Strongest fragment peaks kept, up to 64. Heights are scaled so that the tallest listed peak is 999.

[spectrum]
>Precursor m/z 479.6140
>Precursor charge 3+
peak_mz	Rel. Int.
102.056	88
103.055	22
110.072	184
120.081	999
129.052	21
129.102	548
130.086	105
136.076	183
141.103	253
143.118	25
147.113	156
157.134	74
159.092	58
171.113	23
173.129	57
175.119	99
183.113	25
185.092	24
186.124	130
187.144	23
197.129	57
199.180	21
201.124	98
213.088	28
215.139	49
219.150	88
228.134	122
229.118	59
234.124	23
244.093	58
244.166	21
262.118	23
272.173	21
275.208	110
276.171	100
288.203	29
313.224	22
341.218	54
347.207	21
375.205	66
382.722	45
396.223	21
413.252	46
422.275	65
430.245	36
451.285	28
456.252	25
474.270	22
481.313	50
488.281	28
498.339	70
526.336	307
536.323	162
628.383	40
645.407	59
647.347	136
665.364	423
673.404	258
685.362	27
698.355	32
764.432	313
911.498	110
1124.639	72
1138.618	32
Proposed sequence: [Carbamidomethyl]-KLGGLFVENFKK
Assignment confidence: leaning, 80%
Next best: K[Carbamidomethyl]LGGLFVENFKK - doubtful, 5%
Measured neutral mass: 1435.820 Da
Assignments (top candidate): 102.056 = immonium E, 120.081 = immonium F, 129.102 = y1-H2O, 130.086 = y1-NH3, 141.103 = b2-H2O++, 143.118 = int. LG-CO, 147.113 = y1, 171.113 = int. LG, 186.124 = b1, 201.124 = int. VE-CO, 228.134 = int. LGG, 229.118 = int. VE, 234.124 = int. NF-CO, 244.093 = int. EN, 262.118 = int. NF, 275.208 = y2, 276.171 = int. FK, 341.218 = int. LGGL, 375.205 = int. GGLF, 382.722 = y6++, 396.223 = b4-NH3, 413.252 = b4, 422.275 = y3, 456.252 = y7++, 498.339 = a5, 526.336 = b5, 536.323 = y4, 645.407 = a6, 647.347 = y5-H2O, 665.364 = y5, 673.404 = b6, 764.432 = y6, 911.498 = y7, 1138.618 = y10

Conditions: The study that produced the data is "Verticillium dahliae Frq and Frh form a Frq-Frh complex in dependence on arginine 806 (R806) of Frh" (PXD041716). The sample comes from Verticillium dahliae JR2. Mycelia grown 2 days in simulated xylem medium in light; GFP-trap pull-down; chloroform-methanol extraction; trypsin digestion with RapiGest; StageTip cleanup; LC-MS/MS on Q Exactive HF (HCD); MaxQuant/Perseus label-free analysis. Conditions of this sample: strain: JR2; material: mycelium; medium: simulated xylem medium; time: 2 days; extract: GFP pull-down eluate. For digestion, trypsin was used. For these measurements the instrument was Q Exactive HF. Fragment peaks have been charge-reduced to 1+ wherever their charge could be determined.